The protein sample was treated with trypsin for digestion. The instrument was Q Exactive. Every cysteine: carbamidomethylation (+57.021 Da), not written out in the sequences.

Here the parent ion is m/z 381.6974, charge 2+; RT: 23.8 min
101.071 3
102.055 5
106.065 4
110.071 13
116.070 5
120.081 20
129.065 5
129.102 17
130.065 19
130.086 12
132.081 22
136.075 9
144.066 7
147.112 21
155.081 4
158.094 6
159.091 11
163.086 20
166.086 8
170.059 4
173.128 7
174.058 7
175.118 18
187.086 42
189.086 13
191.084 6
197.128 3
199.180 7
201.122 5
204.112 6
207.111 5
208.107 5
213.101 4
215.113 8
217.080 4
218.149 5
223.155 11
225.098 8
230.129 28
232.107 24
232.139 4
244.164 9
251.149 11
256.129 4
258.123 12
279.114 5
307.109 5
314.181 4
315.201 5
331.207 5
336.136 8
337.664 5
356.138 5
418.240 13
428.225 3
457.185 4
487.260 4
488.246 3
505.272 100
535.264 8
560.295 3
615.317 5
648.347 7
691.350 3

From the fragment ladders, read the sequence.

The precursor appears at m/z 381.6974 with charge 2+; its neutral mass is 761.380 Da.

y ions read from the C-terminal end; the starting point is water plus a proton (19.018):
y1 175.118: +156.100 = R
y2 232.139: +57.021 = G
y3 331.207: +99.068 = V
y4 418.240: +87.033 = S
y5 505.272: +87.032 = S
y6 691.350: +186.078 = W
From the final y ion to the full peptide (MH+): 71.04 = A

We match the spectrum to AWSSVGR, calculated mass 761.382 Da.

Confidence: 99%
Peak labels: 175.12 [y1], 232.14 [y2], 331.21 [y3], 418.24 [y4], 505.27 [y5], 691.35 [y6], 258.12 [b2], 158.09 [y1-NH3], 215.11 [y2-NH3], 314.18 [y3-NH3], 487.26 [y5-H2O], 488.25 [y5-NH3], 337.66 [y6-NH3²⁺], 230.13 [a2], 159.09 [W immonium]